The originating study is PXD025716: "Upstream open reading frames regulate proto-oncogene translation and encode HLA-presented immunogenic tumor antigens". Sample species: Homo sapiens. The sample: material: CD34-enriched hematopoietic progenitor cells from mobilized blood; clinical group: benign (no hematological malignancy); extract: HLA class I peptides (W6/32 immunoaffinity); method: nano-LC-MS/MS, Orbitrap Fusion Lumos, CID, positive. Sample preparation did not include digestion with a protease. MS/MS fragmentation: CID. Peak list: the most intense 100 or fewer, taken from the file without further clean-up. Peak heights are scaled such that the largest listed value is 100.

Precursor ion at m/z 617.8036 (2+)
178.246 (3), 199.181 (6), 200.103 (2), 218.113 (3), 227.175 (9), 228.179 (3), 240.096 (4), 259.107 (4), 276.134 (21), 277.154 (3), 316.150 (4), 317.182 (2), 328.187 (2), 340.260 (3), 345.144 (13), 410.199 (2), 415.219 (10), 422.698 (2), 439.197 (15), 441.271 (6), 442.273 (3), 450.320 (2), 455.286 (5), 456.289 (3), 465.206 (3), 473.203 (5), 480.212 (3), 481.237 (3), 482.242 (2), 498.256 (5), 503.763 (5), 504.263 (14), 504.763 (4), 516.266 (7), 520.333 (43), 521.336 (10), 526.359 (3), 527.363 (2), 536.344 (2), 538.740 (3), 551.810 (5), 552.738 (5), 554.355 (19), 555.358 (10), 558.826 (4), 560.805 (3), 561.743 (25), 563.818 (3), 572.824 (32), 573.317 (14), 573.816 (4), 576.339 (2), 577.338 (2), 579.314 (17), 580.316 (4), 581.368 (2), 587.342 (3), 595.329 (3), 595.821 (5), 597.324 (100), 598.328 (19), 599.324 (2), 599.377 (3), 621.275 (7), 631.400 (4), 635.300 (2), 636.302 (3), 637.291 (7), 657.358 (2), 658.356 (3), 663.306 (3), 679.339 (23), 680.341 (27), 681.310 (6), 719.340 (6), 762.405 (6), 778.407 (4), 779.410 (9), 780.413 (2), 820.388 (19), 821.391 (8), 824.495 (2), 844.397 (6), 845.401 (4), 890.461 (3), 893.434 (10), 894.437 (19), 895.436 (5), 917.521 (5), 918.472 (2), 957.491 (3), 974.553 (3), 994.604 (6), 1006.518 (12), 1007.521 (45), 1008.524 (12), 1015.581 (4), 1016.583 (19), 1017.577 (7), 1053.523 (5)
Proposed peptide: SEVVTVFQYY (very strong, 99%)
Cleavages seen: 6 of 9 | From protein: Rho family-interacting cell polarization regulator 2 (RIPOR2, Q9Y4F9) | Residues: 879-888 | Species: Homo sapiens | Residues the ladder does not order: S1-V3, V6-F7
What each peak is: {"345.144": "y2", "473.203": "y3", "719.340": "y5", "820.388": "y6", "316.150": "b3", "415.219": "b4", "516.266": "b5", "762.405": "b7", "890.461": "b8", "1053.523": "b9", "498.256": "b5-H2O", "597.324": "b6-H2O", "328.187": "EVV internal", "439.197": "FQY internal", "598.328": "b6-H2O isotope", "821.391": "y6 isotope"}